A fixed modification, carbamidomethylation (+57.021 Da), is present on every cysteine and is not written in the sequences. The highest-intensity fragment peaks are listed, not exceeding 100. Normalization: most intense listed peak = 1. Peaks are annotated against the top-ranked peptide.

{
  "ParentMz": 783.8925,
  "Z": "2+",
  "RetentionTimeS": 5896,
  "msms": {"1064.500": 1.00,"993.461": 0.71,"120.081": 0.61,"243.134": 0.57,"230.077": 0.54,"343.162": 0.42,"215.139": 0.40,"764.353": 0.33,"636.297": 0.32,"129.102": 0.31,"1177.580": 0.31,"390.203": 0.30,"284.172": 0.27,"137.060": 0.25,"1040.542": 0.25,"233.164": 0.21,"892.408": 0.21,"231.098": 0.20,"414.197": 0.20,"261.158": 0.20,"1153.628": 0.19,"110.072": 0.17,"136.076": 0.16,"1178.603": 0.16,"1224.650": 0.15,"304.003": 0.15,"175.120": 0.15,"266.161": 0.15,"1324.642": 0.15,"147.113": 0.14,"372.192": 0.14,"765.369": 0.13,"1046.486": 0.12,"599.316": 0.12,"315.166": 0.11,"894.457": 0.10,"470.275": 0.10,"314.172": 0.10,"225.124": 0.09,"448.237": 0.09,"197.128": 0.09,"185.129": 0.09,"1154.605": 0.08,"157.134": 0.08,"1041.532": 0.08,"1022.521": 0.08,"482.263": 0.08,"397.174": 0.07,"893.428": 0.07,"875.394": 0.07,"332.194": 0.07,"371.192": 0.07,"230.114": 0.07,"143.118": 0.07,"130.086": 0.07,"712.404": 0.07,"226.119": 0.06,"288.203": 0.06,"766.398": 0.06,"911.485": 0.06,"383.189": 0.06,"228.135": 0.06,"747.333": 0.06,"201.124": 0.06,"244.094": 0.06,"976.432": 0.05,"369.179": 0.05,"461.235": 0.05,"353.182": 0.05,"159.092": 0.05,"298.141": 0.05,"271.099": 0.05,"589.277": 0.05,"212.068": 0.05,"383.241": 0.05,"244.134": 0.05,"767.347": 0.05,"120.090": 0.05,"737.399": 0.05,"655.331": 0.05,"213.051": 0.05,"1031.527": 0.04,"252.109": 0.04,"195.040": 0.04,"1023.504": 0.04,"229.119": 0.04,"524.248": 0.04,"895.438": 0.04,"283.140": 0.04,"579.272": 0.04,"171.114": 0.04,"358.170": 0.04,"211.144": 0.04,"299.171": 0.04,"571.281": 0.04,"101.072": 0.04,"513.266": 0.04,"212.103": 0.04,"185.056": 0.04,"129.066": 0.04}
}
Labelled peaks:
- y1+ +R, 175.120
- y2+ +I, 288.203
- y3+ +C, 448.237
- y4+ +M, 579.272
- y5+ +G, 636.297
- y6+ +Q, 764.353
- y7+ +Q, 892.408
- y8+ +T, 993.461
- y9+ +A, 1064.500
- y10+ +I, 1177.580
- y11+ +F, 1324.642
- b2+ +EL, 243.134
- b3+ +F, 390.203
- y6-NH3+, 747.333
- y7-NH3+, 875.394
- y8-NH3+, 976.432
- y9-H2O+, 1046.486
- b2-H2O+, 225.124
- b3-H2O+, 372.192
- a2+, 215.139
- internal-IA-CO, 157.134
- internal-IA, 185.129
- internal-TQ-H2O, 212.103
- internal-TQ, 230.114
- internal-LF-CO, 233.164
- internal-LF, 261.158
- internal-FIA, 332.194
- internal-TQQ, 358.170
- Imm-Q, 101.072
- Imm-F, 120.081
Best match: ELFIATQQGMCIR, almost certain
Mods: only the fixed ones; Precursor mass error: +0.7 ppm; Explained intensity: 49%; Species: Helicobacter cinaedi; Observed mass: 1565.770 Da; Order not shown by the fragments: E1-L2

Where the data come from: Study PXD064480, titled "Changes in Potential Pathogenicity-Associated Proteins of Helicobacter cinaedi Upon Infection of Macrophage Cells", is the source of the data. Taxonomy: Helicobacter cinaedi CCUG 18818 = ATCC BAA-847. Enzymatic digestion was performed using trypsin. Recorded on Q Exactive HF.